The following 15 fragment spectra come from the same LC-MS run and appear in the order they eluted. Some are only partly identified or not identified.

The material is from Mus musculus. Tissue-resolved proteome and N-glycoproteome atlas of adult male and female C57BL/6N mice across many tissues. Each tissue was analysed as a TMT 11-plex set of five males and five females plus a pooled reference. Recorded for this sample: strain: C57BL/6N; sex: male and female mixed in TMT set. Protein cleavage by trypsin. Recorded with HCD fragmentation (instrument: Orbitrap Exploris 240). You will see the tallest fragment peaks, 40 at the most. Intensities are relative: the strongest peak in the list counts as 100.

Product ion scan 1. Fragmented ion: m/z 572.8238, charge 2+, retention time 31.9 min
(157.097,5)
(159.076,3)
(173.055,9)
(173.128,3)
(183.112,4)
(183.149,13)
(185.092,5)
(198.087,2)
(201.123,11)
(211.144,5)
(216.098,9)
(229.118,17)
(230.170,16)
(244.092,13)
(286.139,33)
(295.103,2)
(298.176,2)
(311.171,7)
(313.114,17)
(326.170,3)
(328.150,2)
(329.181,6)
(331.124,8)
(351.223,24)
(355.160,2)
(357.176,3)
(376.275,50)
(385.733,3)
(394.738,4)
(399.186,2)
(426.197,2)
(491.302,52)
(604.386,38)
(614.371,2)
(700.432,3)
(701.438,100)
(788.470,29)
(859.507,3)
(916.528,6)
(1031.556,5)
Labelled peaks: {"157.097": "SP-CO internal", "159.076": "AS internal", "173.055": "DG internal", "183.149": "PL-CO internal", "185.092": "SP internal", "198.087": "GAS-H2O internal", "201.123": "a2", "211.144": "PL internal", "216.098": "GAS internal", "229.118": "b2", "230.170": "intact tag", "244.092": "DGA internal", "286.139": "b3", "298.176": "SPL internal", "326.170": "PLD internal", "329.181": "a4", "331.124": "DGAS internal", "351.223": "y4^2+", "357.176": "b4", "376.275": "y1", "385.733": "y5-H2O^2+", "394.738": "y5^2+", "426.197": "b5-H2O", "491.302": "y2", "604.386": "y3", "701.438": "y4", "788.470": "y5", "859.507": "y6", "916.528": "y7", "1031.556": "y8"}
Candidates, best first:
1. IDGASPLDK[TMT6plex] - almost certain
Mods: a TMT 6/10/11-plex tag on K9
Monoisotopic mass: 1143.6338 Da
Precursor mass error: -0.7 ppm
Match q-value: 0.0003
Protein: Alcohol dehydrogenase 1 (Adh1, P00329)
Organism: Mus musculus

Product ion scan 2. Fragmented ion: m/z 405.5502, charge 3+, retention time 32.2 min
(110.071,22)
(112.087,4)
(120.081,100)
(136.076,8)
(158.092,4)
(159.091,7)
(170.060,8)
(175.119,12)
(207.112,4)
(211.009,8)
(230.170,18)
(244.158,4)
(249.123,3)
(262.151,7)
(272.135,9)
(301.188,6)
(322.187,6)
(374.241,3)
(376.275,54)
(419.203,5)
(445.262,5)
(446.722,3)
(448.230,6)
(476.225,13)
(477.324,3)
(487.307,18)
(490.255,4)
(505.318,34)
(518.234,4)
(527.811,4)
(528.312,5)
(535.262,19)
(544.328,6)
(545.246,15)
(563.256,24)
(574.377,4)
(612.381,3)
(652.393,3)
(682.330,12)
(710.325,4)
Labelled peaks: {"112.087": "imm. R-NH3", "120.081": "imm. F", "230.170": "intact tag", "244.158": "y2-H2O^2+", "272.135": "b2", "376.275": "y1", "419.203": "b3", "448.230": "a4", "476.225": "b4", "487.307": "y2-H2O", "505.318": "y2", "535.262": "a5", "545.246": "b5-H2O", "563.256": "b5", "652.393": "y3", "682.330": "a6", "710.325": "b6"}
Candidates, best first:
1. RDFGSFEK[TMT6plex] - almost certain
Mods: a TMT 6/10/11-plex tag on K8
Monoisotopic mass: 1213.6294 Da
Precursor mass error: -0.5 ppm
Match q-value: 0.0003
Protein: Superoxide dismutase [Mn], mitochondrial (Sod2, P09671)
Organism: Mus musculus

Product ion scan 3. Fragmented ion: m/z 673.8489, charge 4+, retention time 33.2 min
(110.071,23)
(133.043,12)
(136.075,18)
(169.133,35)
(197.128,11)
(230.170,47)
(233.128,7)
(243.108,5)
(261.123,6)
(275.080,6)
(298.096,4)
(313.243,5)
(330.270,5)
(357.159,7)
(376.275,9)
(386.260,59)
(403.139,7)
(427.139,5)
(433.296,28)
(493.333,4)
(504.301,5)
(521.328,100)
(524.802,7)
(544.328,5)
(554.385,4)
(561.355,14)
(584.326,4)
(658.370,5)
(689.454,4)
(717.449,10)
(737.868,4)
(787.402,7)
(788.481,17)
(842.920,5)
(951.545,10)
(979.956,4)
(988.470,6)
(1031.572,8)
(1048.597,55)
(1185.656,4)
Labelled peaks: {"110.071": "imm. H", "133.043": "imm. C(cam)", "136.075": "imm. Y", "169.133": "PV-CO internal", "197.128": "PV internal", "230.170": "intact tag", "233.128": "PY-CO internal", "243.108": "NQ internal", "261.123": "PY internal", "275.080": "C[Carbamidomethyl]N internal", "298.096": "C[Carbamidomethyl]H internal", "357.159": "PVC[Carbamidomethyl] internal", "376.275": "y1", "403.139": "C[Carbamidomethyl]NQ internal", "427.139": "EC[Carbamidomethyl]H internal", "433.296": "y2", "493.333": "a2", "504.301": "b2-NH3", "521.328": "b2", "524.802": "y7^2+", "544.328": "y3-NH3", "554.385": "K[TMT6plex]PV internal", "561.355": "y3", "658.370": "y4-NH3", "689.454": "a4", "717.449": "b4", "737.868": "y10^2+", "787.402": "y11^2+", "788.481": "y5", "842.920": "y12-NH3^2+", "951.545": "y6", "979.956": "y14-NH3^2+", "988.470": "y14^2+", "1031.572": "y7-NH3", "1048.597": "y7", "1185.656": "y8"}
Candidates, best first:
1. YK[TMT6plex]PVC[Carbamidomethyl]NQVEC[Carbamidomethyl]HPYLNQGK[TMT6plex] - almost certain
Mods: a TMT 6/10/11-plex tag on K2, carbamidomethylation on C5, carbamidomethylation on C10 and a TMT 6/10/11-plex tag on K18
Monoisotopic mass: 2691.3667 Da
Precursor mass error: -0.1 ppm
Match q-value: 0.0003
Protein: Estradiol 17 beta-dehydrogenase 5 (Akr1c6, P70694)
Organism: Mus musculus

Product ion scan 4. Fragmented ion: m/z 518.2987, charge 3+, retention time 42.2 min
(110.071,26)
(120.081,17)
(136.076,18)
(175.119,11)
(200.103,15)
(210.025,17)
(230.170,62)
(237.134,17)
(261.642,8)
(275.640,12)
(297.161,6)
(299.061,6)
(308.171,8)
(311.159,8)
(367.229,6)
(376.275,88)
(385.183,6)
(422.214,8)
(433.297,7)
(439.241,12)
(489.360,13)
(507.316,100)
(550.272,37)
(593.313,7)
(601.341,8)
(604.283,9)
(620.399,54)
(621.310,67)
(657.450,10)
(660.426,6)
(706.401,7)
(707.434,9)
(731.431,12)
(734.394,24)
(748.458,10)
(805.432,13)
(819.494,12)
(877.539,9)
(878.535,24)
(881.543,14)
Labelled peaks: {"110.071": "imm. H", "200.103": "QA internal", "230.170": "intact tag", "237.134": "b2", "275.640": "b5^2+", "308.171": "b3", "311.159": "b6^2+", "376.275": "y1", "385.183": "ANQA internal", "422.214": "b4", "507.316": "y2", "550.272": "b5", "593.313": "a6", "604.283": "b6-NH3", "620.399": "y3", "621.310": "b6", "706.401": "a7", "731.431": "y4-NH3", "734.394": "b7", "748.458": "y4", "805.432": "b8", "819.494": "y5"}
Candidates, best first:
1. VHANQAIAQLMK[TMT6plex] - almost certain
Mods: a TMT 6/10/11-plex tag on K12
Monoisotopic mass: 1551.8758 Da
Precursor mass error: -1.0 ppm
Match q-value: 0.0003
Protein: Bile acid-CoA:amino acid N-acyltransferase (Baat, Q91X34)
Organism: Mus musculus

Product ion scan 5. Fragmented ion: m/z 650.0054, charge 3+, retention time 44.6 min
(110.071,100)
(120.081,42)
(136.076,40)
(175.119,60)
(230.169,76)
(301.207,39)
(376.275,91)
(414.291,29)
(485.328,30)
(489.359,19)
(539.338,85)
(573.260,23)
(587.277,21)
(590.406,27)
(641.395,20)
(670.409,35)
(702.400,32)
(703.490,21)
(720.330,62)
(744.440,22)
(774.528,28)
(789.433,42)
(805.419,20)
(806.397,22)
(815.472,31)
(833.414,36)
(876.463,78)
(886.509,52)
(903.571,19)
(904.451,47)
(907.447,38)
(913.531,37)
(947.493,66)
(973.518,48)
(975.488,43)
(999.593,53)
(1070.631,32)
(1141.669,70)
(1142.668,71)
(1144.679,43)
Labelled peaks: {"120.081": "imm. F", "136.076": "imm. Y", "230.169": "intact tag", "376.275": "y1", "539.338": "y2", "573.260": "b5", "702.400": "y3", "720.330": "b6", "789.433": "y4", "805.419": "a7", "833.414": "b7", "876.463": "y5", "904.451": "b8", "947.493": "a9", "973.518": "y6", "975.488": "b9"}
Candidates, best first:
1. ERGTEFLAAPSSYYK[TMT6plex] - almost certain
Mods: a TMT 6/10/11-plex tag on K15
Monoisotopic mass: 1946.9941 Da
Precursor mass error: +0.1 ppm
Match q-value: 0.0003
Protein: 4-hydroxyphenylpyruvate dioxygenase (Hpd, P49429)
Organism: Mus musculus

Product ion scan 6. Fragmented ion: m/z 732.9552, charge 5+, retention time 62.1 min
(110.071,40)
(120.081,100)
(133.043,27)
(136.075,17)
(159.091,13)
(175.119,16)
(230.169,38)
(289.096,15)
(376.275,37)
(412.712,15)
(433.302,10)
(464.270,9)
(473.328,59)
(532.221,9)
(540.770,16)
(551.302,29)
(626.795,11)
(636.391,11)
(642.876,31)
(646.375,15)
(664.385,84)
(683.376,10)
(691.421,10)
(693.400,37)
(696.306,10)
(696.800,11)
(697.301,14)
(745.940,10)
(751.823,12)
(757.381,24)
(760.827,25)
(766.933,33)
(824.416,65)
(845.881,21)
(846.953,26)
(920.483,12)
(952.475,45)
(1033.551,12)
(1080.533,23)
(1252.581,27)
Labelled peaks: {"110.071": "imm. H", "120.081": "imm. F", "133.043": "imm. C(cam)", "159.091": "imm. W", "175.119": "y1", "230.169": "intact tag", "532.221": "b9^2+", "642.876": "y9^2+", "693.400": "y10^2+", "696.800": "b12^2+", "697.301": "b12^2+ isotope", "751.823": "b13-H2O^2+", "757.381": "y6", "760.827": "b13^2+", "766.933": "y11^2+", "845.881": "b15^2+", "846.953": "y12^2+", "920.483": "y13^2+"}
Candidates, best first:
1. EGSSHNWQHITDQIGMFC[Carbamidomethyl]FTGLK[TMT6plex]PEQVER - highly likely
Mods: carbamidomethylation on C18 and a TMT 6/10/11-plex tag on K23
Monoisotopic mass: 3659.7452 Da
Precursor mass error: -1.5 ppm
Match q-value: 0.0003
Protein: Aspartate aminotransferase, mitochondrial (Got2, P05202)
Organism: Mus musculus

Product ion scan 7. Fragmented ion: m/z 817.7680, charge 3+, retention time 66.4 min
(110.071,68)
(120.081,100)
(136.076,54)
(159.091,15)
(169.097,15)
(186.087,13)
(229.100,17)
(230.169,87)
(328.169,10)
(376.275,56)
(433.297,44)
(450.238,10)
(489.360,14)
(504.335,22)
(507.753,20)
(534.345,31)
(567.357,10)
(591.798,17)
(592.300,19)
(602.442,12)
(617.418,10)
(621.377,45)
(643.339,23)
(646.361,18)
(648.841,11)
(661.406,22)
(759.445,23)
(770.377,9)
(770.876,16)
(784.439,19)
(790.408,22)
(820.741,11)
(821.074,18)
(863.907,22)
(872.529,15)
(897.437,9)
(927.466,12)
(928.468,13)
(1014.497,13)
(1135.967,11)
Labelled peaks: {"120.081": "imm. F", "230.169": "intact tag", "376.275": "y1", "661.406": "y4"}
Candidates, best first:
1. DMAAFNERPIIFALSNPTSK[TMT6plex] - about even

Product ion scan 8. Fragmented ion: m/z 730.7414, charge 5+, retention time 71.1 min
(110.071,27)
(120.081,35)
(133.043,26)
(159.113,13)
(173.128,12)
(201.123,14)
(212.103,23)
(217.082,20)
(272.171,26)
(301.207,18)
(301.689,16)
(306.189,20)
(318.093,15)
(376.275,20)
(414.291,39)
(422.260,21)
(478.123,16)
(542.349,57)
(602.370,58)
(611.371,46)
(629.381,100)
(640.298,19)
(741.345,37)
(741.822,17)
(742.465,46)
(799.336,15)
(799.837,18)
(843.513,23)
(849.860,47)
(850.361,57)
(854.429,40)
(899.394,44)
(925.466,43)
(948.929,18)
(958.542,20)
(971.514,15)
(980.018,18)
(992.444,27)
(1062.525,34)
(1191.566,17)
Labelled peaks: {"110.071": "imm. H", "133.043": "imm. C(cam)", "173.128": "SL-CO internal", "201.123": "SL internal", "217.082": "TD internal", "272.171": "y2", "301.207": "b1", "318.093": "SDD internal", "414.291": "b2", "478.123": "C[Carbamidomethyl]SDD internal", "542.349": "b3", "611.371": "b4-H2O", "629.381": "b4", "640.298": "y5", "741.345": "y6", "742.465": "b5", "843.513": "b6", "854.429": "y7", "925.466": "y8", "958.542": "b7", "1062.525": "y9", "1191.566": "y10"}
Candidates, best first:
1. [TMT6plex]-AIQSLTDTC[Carbamidomethyl]SDDLSVVTDC[Carbamidomethyl]M[Oxidation]EHALTAC[Carbamidomethyl]HPR at M+1 - highly likely
Mods: a TMT 6/10/11-plex tag on the N-terminus, carbamidomethylation on C9, carbamidomethylation on C19, oxidation on M20 and carbamidomethylation on C27
Monoisotopic mass: 3647.6527 Da
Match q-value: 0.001
Protein: Retinol dehydrogenase 7 (Rdh7, O88451)
Organism: Mus musculus

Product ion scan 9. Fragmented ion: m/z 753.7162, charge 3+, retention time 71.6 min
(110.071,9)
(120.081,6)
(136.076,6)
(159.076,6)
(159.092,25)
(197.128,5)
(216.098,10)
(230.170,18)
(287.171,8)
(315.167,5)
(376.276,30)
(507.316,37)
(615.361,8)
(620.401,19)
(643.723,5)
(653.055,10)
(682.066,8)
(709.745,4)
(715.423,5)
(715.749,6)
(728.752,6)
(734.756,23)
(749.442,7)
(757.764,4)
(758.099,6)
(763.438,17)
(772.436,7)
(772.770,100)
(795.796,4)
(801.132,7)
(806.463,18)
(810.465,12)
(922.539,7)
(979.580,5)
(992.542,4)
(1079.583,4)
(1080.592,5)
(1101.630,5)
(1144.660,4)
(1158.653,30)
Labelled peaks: {"136.076": "imm. Y", "159.076": "b2", "159.092": "imm. W", "216.098": "b3", "230.170": "intact tag", "287.171": "a4", "315.167": "b4", "376.276": "y1", "507.316": "y2", "620.401": "y3", "749.442": "y4", "806.463": "y5", "992.542": "y6", "1079.583": "y7", "1080.592": "y7 isotope"}
Candidates, best first:
1. TGGVLTYC[Carbamidomethyl]NLTSWGELMK[TMT6plex] - almost certain
Mods: carbamidomethylation on C8 and a TMT 6/10/11-plex tag on K18
Monoisotopic mass: 2258.1278 Da
Precursor mass error: -0.5 ppm
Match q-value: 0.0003
Protein: Guanidinoacetate N-methyltransferase (Gamt, O35969)
Organism: Mus musculus

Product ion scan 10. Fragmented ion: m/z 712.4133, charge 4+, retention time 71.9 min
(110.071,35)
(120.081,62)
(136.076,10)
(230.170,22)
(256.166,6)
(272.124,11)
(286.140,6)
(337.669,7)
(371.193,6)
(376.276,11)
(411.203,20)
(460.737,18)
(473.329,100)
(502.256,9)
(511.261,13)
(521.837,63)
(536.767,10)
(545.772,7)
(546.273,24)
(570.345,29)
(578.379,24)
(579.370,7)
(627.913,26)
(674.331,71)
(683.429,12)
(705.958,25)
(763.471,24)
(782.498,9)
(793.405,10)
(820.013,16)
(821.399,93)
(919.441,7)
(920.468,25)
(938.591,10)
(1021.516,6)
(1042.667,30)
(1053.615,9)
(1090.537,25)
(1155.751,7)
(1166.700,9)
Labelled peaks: {"120.081": "imm. F", "230.170": "intact tag", "256.166": "GVV internal", "272.124": "DGV internal", "286.140": "LDG internal", "371.193": "DGVV internal", "376.276": "y1", "473.329": "y2", "521.837": "y5^2+", "546.273": "b3", "570.345": "y3-H2O", "578.379": "y6^2+", "627.913": "y7^2+", "674.331": "b4", "683.429": "LPK[TMT6plex]D internal", "705.958": "y9^2+", "763.471": "y10^2+", "793.405": "a5", "820.013": "y11^2+", "821.399": "b5", "920.468": "b6", "1021.516": "b7", "1042.667": "y5", "1090.537": "b8-H2O", "1155.751": "y6"}
Candidates, best first:
1. [TMT6plex]-NSDQFVTSVLDGVVLPK[TMT6plex]DPK[TMT6plex] at M+1 - almost certain
Mods: a TMT 6/10/11-plex tag on the N-terminus, a TMT 6/10/11-plex tag on K17 and a TMT 6/10/11-plex tag on K20
Monoisotopic mass: 2844.6205 Da
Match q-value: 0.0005
Protein: Carboxylesterase 1F (Ces1f, Q91WU0)
Organism: Mus musculus

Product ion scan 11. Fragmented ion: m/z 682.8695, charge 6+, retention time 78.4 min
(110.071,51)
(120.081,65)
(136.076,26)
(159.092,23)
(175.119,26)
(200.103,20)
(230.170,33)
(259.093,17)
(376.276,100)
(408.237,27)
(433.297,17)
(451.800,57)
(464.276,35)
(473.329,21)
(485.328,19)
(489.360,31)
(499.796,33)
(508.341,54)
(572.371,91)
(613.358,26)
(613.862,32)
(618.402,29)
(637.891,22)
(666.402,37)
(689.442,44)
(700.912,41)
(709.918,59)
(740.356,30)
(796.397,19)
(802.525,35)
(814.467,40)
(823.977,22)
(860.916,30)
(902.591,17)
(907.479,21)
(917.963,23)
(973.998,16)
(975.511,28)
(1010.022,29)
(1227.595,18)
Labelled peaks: {"110.071": "imm. H", "175.119": "y1", "200.103": "QA internal", "230.170": "intact tag", "259.093": "EE internal", "408.237": "y3-NH3", "451.800": "b4^2+", "508.341": "b5^2+", "572.371": "b6^2+", "637.891": "b7^2+", "666.402": "b8^2+", "700.912": "b9-H2O^2+", "709.918": "b9^2+", "796.397": "y13^2+", "823.977": "b11^2+", "860.916": "y14^2+", "902.591": "b4", "973.998": "y16^2+", "975.511": "y8", "1227.595": "y10"}
Candidates, best first:
1. [TMT6plex]-K[TMT6plex]MALIQMGSVEEAVQALIELHNHDLGENHHLR at M+1 - highly likely
Mods: a TMT 6/10/11-plex tag on the N-terminus and a TMT 6/10/11-plex tag on K1
Monoisotopic mass: 4090.1610 Da
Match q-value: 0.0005
Protein: Polypyrimidine tract-binding protein 1 (Ptbp1, P17225)
Organism: Mus musculus

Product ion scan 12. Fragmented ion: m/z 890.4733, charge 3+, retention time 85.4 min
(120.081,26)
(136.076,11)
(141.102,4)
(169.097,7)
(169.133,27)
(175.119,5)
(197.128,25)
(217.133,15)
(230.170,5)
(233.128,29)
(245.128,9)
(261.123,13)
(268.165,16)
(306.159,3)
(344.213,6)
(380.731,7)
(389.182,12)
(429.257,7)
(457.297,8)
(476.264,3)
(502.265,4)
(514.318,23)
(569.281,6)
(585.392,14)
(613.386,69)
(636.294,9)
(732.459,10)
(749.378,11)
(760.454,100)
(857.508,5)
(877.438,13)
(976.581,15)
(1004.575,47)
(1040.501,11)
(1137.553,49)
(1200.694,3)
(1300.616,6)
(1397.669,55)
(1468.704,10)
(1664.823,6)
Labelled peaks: {"120.081": "imm. F", "136.076": "imm. Y", "141.102": "AP-CO internal", "169.097": "AP internal", "169.133": "PV-CO internal", "175.119": "y1", "197.128": "PV internal", "217.133": "FP-CO internal", "230.170": "intact tag", "233.128": "PY-CO internal", "245.128": "FP internal", "261.123": "PY internal", "268.165": "PVA internal", "306.159": "y2", "344.213": "b1", "389.182": "PYQ internal", "457.297": "b2", "476.264": "y4", "502.265": "PYQL internal", "514.318": "b3", "569.281": "y9^2+", "585.392": "a4", "613.386": "b4", "636.294": "y5", "732.459": "a5", "749.378": "y6", "760.454": "b5", "857.508": "b6", "877.438": "y7", "976.581": "a7", "1004.575": "b7", "1040.501": "y8", "1137.553": "y9", "1200.694": "b9", "1300.616": "y10", "1397.669": "y11", "1468.704": "y12", "1664.823": "y14"}
Candidates, best first:
1. [TMT6plex]-NLGVFPFPVAPYPYQLC[Carbamidomethyl]AVMR at M+1 - almost certain
Mods: a TMT 6/10/11-plex tag on the N-terminus and carbamidomethylation on C17
Monoisotopic mass: 2667.3908 Da
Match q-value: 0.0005
Protein: Cytochrome P450 2D10 (Cyp2d10, P24456)
Organism: Mus musculus

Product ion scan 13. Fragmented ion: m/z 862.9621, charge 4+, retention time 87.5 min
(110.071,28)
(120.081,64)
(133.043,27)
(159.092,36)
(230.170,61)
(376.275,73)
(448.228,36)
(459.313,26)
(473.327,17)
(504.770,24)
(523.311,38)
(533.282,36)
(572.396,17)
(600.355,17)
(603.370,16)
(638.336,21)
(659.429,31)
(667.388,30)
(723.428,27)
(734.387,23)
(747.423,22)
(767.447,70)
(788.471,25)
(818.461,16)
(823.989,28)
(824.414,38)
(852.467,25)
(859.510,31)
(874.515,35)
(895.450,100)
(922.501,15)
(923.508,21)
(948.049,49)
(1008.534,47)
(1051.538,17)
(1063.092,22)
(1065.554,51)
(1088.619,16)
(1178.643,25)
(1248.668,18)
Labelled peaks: {"120.081": "imm. F", "133.043": "imm. C(cam)", "230.170": "intact tag", "376.275": "y1", "667.388": "y7^2+", "734.387": "y4", "767.447": "y9^2+", "823.989": "y10^2+", "874.515": "y11^2+", "922.501": "b9", "948.049": "y12^2+", "1051.538": "b10", "1063.092": "y14^2+"}
Candidates, best first:
1. NPPVNSLSLEC[Carbamidomethyl]LTEFTISLEK[TMT6plex]LENDK[TMT6plex] - highly likely
Mods: carbamidomethylation on C11, a TMT 6/10/11-plex tag on K21 and a TMT 6/10/11-plex tag on K26
Monoisotopic mass: 3447.8213 Da
Precursor mass error: -0.6 ppm
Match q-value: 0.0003
Protein: Enoyl-CoA delta isomerase 1, mitochondrial (Eci1, P42125)
Organism: Mus musculus

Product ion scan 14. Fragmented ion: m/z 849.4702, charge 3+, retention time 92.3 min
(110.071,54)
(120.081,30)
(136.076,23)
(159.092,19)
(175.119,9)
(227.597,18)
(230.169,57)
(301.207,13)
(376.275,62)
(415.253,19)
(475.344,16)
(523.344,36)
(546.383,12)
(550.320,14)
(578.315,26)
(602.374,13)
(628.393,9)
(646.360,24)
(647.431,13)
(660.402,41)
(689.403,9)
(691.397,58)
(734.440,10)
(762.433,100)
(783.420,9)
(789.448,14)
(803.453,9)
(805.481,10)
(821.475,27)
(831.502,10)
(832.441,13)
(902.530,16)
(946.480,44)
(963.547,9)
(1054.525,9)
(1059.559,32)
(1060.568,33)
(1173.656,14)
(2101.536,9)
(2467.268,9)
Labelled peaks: {"110.071": "imm. H", "120.081": "imm. F", "159.092": "imm. W", "230.169": "intact tag", "376.275": "y1", "523.344": "y2", "646.360": "b3", "660.402": "y3", "789.448": "y4", "832.441": "b4", "902.530": "y5", "946.480": "b5", "1059.559": "b6", "1060.568": "b6 isotope"}
Candidates, best first:
1. [TMT6plex]-VWMWNLIQENVLEHFK[TMT6plex] at M+2 - almost certain
Mods: a TMT 6/10/11-plex tag on the N-terminus and a TMT 6/10/11-plex tag on K16
Monoisotopic mass: 2543.3765 Da
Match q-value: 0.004
Protein: Methylmalonic aciduria type A homolog, mitochondrial (Mmaa, Q8C7H1)
Organism: Mus musculus

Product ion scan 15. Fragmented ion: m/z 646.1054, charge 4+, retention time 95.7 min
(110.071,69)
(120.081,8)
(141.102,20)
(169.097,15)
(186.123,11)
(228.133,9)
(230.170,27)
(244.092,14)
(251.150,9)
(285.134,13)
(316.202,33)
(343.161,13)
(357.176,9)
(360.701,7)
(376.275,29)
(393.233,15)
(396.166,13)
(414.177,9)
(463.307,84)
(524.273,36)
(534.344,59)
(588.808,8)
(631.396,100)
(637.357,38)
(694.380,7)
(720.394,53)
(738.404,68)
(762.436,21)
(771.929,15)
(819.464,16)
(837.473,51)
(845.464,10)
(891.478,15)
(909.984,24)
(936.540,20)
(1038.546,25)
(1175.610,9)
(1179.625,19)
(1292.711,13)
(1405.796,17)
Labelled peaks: {"110.071": "imm. H", "120.081": "imm. F", "141.102": "PA-CO internal", "169.097": "PA internal", "228.133": "VQ internal", "230.170": "intact tag", "244.092": "QD internal", "251.150": "LH internal", "285.134": "HF internal", "316.202": "y4^2+", "343.161": "VQD internal", "357.176": "QDI internal", "376.275": "y1", "393.233": "b1", "396.166": "HFE-H2O internal", "414.177": "HFE internal", "463.307": "y2", "524.273": "b2", "534.344": "y3", "631.396": "y4", "637.357": "b3", "720.394": "b4-H2O", "738.404": "b4", "762.436": "y5", "771.929": "b11^2+", "819.464": "b5-H2O", "837.473": "b5", "845.464": "b12^2+", "891.478": "y6", "909.984": "b13^2+", "936.540": "b6", "1038.546": "y7", "1175.610": "y8", "1179.625": "b8", "1292.711": "b9", "1405.796": "b10"}
Candidates, best first:
1. [TMT6plex]-YMLTVVQDILHFEMPASK[TMT6plex] at M+1 - almost certain
Mods: a TMT 6/10/11-plex tag on the N-terminus and a TMT 6/10/11-plex tag on K18
Monoisotopic mass: 2579.3897 Da
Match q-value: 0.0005
Protein: Microsomal triglyceride transfer protein large subunit (Mttp, O08601)
Organism: Mus musculus